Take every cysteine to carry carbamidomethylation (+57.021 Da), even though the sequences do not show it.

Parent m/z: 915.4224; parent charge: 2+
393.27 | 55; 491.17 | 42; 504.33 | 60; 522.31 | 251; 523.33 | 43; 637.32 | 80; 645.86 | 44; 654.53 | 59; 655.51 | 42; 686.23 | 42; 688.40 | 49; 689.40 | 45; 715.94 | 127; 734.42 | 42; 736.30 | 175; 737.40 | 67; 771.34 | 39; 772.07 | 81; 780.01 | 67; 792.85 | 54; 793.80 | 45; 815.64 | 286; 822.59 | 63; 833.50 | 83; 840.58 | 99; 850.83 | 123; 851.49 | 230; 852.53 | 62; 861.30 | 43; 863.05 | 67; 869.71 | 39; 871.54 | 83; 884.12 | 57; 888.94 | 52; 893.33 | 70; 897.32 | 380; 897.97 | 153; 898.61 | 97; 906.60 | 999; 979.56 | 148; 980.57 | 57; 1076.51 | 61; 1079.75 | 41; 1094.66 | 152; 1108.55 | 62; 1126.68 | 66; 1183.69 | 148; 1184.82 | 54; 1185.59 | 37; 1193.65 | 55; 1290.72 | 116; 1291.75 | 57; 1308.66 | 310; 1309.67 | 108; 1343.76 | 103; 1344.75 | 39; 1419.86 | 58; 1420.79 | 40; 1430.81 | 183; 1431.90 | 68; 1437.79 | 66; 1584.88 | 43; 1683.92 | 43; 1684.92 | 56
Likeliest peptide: EAAQSCGFKDVDEFVK
Conf.: firm
Mods: only the fixed ones
Molecular formula: C79H120N20O28S
Theoretical neutral mass: 1828.8302 Da
Intensity explained: 68%
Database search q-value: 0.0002
Source protein: Aspartate aminotransferase (aspB, P53001)
Protein's organism: Bacillus subtilis
Neutral mass: 1828.830 Da
Annotation: y3 at 393.27, y4 at 522.31, y5 at 637.32, y6 at 736.30, y9 at 1126.68, y10 at 1183.69, y11 at 1343.76, y12 at 1430.81, y12(2+) at 715.94, y13(2+) at 780.01, y14(2+) at 815.64, y15(2+) at 850.83, b10 at 1094.66, b11 at 1193.65, b12 at 1308.66, b13 at 1437.79, b14 at 1584.88, y4-H2O at 504.33, y9-H2O at 1108.55, b7-H2O at 686.23, b10-H2O at 1076.51, b12-H2O at 1290.72, b13-H2O at 1419.86, b8-H2O or y7-H2O at 833.50, y7 or b8 at 851.49, y8 or b9 at 979.56, p-H2O(2+) at 906.60, y4 isotope at 523.33, y6 isotope at 737.40, y10 isotope at 1184.82, b12 isotope at 1309.67, y11 isotope at 1344.75, y12 isotope at 1431.90

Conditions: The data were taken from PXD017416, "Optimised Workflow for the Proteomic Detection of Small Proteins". This one is from Bacillus subtilis subsp. subtilis str. 168. For digestion, trypsin was used. For these spectra the fragmentation method was CID. Fragment tolerance: 0.5 m/z.